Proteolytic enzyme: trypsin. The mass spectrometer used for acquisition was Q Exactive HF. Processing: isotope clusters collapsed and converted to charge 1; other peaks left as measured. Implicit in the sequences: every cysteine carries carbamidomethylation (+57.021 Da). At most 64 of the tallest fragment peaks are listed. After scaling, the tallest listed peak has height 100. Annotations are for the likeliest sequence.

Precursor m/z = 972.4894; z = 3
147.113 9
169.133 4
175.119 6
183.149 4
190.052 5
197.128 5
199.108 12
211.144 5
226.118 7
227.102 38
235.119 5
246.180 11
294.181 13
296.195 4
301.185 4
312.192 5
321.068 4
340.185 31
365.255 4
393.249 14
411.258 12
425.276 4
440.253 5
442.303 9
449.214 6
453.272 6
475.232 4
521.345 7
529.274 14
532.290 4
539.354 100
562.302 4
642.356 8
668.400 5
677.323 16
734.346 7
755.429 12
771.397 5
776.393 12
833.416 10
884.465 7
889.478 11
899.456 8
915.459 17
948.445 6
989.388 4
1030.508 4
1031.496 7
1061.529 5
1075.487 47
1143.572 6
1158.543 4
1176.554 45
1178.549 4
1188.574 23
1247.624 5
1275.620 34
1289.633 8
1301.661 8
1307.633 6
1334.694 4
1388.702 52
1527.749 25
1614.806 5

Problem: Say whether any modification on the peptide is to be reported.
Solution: Yes. Modification(s): deamidation on N2.

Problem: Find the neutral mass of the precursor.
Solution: Mass (neutral) 2914.446 Da, computed as (m/z − 1.00728) × 3.

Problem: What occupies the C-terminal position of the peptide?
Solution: Lysine (K)

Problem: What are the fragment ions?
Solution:
147.11,y1
169.13,VP-CO internal
183.15,LP-CO internal
197.13,VP internal
199.11,PE-CO internal
211.14,LP internal
227.10,PE internal
235.12,PH internal
246.18,y2
294.18,PPV internal
296.20,PVV internal
321.07,CC internal
340.19,LPE internal
393.25,PPVV internal
425.28,y4-NH3
442.30,y4
449.21,PHVD internal
453.27,LPEI internal
539.35,y5
562.30,PHVDI internal
668.40,y6
677.32,PHVDID internal
734.35,b7
755.43,y7
833.42,b8
915.46,y8
948.45,b9
1061.53,b10
1075.49,y9
1158.54,b11-H2O
1176.55,b11
1188.57,y10
1247.62,a12
1275.62,b12
1301.66,y11
1388.70,b13
1527.75,y13
1614.81,b15

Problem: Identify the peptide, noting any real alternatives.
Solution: VN(+0.98)GEVPHVDIDVLPEIICCSEPPVVK, probability 0.95